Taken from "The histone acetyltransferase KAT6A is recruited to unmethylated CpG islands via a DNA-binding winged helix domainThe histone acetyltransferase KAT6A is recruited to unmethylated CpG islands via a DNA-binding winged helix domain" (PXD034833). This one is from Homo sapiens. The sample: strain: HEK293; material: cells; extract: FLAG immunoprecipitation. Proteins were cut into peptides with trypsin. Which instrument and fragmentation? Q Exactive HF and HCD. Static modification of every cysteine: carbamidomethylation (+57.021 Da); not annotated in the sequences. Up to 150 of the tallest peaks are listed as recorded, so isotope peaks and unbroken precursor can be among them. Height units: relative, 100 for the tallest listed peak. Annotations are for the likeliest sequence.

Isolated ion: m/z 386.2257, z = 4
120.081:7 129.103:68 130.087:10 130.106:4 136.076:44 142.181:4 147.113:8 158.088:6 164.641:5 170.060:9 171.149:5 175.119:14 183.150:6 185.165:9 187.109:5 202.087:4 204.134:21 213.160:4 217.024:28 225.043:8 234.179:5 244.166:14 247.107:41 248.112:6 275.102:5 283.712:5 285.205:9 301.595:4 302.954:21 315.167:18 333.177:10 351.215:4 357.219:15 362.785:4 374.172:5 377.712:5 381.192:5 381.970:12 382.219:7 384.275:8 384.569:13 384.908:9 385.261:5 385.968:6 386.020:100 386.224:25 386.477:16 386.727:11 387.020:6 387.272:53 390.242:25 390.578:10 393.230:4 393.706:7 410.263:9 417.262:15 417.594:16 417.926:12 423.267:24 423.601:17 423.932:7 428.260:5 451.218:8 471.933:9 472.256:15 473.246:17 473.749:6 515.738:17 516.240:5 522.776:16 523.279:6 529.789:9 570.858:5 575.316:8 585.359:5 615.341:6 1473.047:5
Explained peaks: [(147.113, "y1"), (204.134, "y2"), (333.177, "y3"), (575.316, "y5"), (393.230, "y7^2"), (357.219, "y9^3"), (390.242, "y10^3"), (423.267, "y11^3"), (275.102, "b2"), (374.172, "b3"), (473.246, "b4"), (129.103, "y1-H2O"), (130.087, "y1-NH3"), (187.109, "y2-NH3"), (315.167, "y3-H2O"), (158.088, "y3-H2O^2"), (247.107, "a2"), (381.970, "precursor-NH3^4"), (386.224, "precursor^4"), (384.275, "internal VRK"), (136.076, "imm Y"), (130.106, "y1-H2O M+1"), (248.112, "a2 M+1"), (382.219, "precursor-NH3^4 M+1"), (386.477, "precursor^4 M+1"), (386.727, "precursor^4 M+2"), (390.578, "y10^3 M+1"), (423.601, "y11^3 M+1"), (423.932, "y11^3 M+2")]
Peptide: [-17.0265]-QYVVRKPLNKEGK [98%]
Modifications: cyclisation to pyroglutamate on the N-terminus | Chemical formula: C70H116N20O19 | Mass error: +0.7 ppm | Cleavages seen: 8 of 12 | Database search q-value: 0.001 | Order not shown by the fragments: Q1-Y2, R5-K6, P7-L8, N9-K10